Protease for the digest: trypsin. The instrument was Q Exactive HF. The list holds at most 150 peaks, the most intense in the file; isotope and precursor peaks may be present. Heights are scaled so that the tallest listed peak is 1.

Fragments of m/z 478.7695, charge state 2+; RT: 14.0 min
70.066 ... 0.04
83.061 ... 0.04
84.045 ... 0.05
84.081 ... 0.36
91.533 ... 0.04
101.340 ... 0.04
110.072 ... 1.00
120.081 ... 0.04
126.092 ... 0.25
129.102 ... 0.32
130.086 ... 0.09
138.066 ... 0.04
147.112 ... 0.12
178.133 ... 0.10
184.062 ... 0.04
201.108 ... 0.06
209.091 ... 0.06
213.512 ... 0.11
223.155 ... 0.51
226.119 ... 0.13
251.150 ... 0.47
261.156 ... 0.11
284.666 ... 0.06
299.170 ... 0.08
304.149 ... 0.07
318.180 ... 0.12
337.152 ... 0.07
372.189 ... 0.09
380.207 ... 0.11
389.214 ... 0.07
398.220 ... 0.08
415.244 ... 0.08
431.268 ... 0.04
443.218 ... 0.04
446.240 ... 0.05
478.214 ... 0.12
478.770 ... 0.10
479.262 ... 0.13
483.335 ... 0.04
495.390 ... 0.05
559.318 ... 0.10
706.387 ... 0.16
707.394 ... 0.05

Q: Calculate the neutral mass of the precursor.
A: Multiplying (m/z − 1.00728) by 2 gives a neutral mass of 955.524 Da.

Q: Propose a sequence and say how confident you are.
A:
#1 HLFK[Acetyl]QNK (99%)

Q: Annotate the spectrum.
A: 84.045: immonium Q-NH3; 84.081: immonium K-NH3; 110.072: immonium H; 120.081: immonium F; 126.092: immonium K(ac)-NH3; 129.102: y1-H2O; 130.086: y1-NH3; 147.112: y1; 223.155: a2; 251.150: b2; 261.156: y2; 284.666: b4++; 299.170: K[Acetyl]Q internal; 318.180: FK[Acetyl] internal; 372.189: y3-NH3; 380.207: b3-H2O; 389.214: y3; 398.220: b3; 431.268: LFK[Acetyl] internal; 446.240: FK[Acetyl]Q internal; 478.770: prec++; 559.318: y4; 706.387: y5; 707.394: y5 iso1

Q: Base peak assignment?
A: For m/z 110.072, the assignment is immonium H: the immonium ion of histidine.

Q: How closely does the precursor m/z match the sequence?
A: Theory gives m/z 478.7693; the error is then +0.5 ppm.

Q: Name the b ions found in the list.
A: b2, b3 and b4.

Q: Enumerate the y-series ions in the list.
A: y1, y2, y3, y4 and y5.